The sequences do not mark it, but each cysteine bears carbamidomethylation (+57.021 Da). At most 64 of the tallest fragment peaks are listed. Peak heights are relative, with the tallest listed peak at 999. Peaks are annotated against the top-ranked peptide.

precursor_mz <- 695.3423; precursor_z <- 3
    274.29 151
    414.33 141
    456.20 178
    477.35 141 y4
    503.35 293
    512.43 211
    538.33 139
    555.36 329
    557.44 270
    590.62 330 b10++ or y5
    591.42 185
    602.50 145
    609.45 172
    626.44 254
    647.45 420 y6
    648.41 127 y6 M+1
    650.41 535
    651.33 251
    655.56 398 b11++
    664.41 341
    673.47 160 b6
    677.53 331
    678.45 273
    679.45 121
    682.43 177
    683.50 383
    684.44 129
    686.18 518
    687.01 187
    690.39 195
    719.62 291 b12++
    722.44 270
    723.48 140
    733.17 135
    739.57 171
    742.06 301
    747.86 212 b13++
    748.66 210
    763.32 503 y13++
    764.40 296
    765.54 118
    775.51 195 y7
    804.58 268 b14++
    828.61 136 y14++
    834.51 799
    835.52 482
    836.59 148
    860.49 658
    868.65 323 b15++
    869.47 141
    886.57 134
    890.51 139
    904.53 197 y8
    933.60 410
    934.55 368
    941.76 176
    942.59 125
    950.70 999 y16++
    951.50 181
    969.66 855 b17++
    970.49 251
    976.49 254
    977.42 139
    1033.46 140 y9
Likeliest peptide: LADEMIHQLEEQGLQMAK
Reliability: 99%
Elemental formula: C88H146N24O30S2 | Neutral mass: 2083.005 Da

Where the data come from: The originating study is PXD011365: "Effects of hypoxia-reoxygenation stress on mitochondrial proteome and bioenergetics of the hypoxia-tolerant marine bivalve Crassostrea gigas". Material from Magallana gigas was analysed. Recorded for this sample: material: gill mitochondria; extract: phosphoprotein-enriched mitochondrial proteins. enzyme=trypsin. Fragmentation type: CID. Fragment m/z values are accurate only to about 0.5.